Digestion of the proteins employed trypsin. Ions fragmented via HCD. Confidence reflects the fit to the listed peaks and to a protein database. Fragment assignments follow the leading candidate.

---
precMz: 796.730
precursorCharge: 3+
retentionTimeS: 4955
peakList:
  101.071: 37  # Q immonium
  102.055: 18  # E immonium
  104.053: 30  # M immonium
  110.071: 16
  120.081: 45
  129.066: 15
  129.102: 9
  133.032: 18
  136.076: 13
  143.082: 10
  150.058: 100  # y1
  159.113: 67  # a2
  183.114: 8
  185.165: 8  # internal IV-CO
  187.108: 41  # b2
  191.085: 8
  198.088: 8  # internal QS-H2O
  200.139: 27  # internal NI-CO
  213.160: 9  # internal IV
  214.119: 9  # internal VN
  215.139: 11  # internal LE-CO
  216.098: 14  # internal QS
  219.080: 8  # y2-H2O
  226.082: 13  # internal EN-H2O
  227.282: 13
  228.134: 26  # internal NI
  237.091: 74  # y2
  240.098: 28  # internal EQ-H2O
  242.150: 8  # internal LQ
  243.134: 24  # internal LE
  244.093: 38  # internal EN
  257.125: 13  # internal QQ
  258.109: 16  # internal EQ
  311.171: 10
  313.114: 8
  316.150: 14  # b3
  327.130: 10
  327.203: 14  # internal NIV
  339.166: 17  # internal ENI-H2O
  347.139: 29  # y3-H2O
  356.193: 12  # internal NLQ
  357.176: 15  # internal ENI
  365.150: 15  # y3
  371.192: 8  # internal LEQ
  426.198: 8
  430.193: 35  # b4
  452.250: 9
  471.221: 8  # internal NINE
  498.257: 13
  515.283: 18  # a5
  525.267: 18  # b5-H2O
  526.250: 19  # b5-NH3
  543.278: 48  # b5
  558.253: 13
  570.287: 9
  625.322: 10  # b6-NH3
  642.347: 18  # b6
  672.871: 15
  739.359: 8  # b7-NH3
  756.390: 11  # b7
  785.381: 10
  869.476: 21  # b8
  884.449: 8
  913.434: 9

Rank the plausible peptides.
SVENIVNINESNLQQVLEQSM
Est. probability: 99%

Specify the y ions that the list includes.
y1, y2 and y3.

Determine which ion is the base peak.
m/z 150.058 is assigned as y1, that is, the last residue (M), charge 1+.

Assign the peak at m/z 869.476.
The identity of the m/z 869.476 peak is b8: the first 8 residues (SVENIVNI), charge 1+.